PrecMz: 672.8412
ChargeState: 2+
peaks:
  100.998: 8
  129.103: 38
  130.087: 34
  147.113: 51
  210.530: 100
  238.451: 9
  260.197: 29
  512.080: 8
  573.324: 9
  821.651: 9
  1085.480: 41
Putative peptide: ELDRNGSPSEIK [0.90]
PTMs: none; Mass error: -0.2 ppm; Bonds covered: 3 of 11; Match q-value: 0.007; Neutral mass: 1343.668 Da; Stretches of unproven order: E1-S7, P8-E10
Annotation:
129.103 → y1-H2O
130.087 → y1-NH3
147.113 → y1
260.197 → y2
573.324 → y5
1085.480 → b10

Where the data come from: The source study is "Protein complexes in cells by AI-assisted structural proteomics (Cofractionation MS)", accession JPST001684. Organism(s): Bacillus subtilis subsp. subtilis str. 168. Protease: trypsin. Acquired on Q Exactive.